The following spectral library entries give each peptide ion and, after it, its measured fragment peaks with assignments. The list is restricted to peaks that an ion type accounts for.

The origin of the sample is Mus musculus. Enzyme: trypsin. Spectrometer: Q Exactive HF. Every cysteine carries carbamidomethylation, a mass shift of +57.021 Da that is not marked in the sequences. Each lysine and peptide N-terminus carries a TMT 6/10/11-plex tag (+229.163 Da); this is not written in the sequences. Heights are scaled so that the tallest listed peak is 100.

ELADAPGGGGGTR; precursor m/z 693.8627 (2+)
158.0927 17 y1-NH3
175.1193 46 y1
212.1034 5 int. PGG
226.1186 11 int. APG
230.1705 96 intact tag
259.1402 3 y2-NH3
269.1248 9 int. PGGG
300.1556 3 int. LAD
316.1618 4 y3-NH3
326.1463 3 int. PGGGG
331.2183 35 a1
359.2129 55 b1
444.3021 10 a2
472.2971 24 b2
543.3345 12 b3
561.2752 4 y7
641.3008 15 y8-NH3
658.3267 18 y8
658.3615 75 b4
711.3536 10 y9-H2O
712.3380 8 y9-NH3
729.3645 100 y9
729.3992 28 b5
844.3928 5 y10
915.4253 8 y11
1028.5149 10 y12
Certainty: 0.99

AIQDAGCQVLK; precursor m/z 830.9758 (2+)
133.0432 2 imm C(cam)
218.0595 2 int. GC
230.1704 100 intact tag
244.0930 2 int. QD
273.2125 16 a1
289.0968 6 int. CQ
301.2073 49 b1
359.2490 1 y1-NH3
372.1515 1 int. QDAG
376.2758 44 y1
386.2961 8 a2
388.1662 1 int. CQV
414.2914 19 b2
489.3599 27 y2
514.3549 1 a3
542.3508 11 b3
588.4291 8 y3
657.3776 34 b4
699.4594 2 y4-NH3
716.4865 3 y4
728.4138 6 b5
785.4371 4 b6
876.5212 3 y5
917.4700 6 a7
933.5407 6 y6
945.4659 7 b7
1004.5763 9 y7
1045.5305 4 a8
1073.5242 11 b8
1119.6025 4 y8
1172.5947 7 b9
1247.6594 3 y9
1360.7467 2 y10
Certainty: 0.99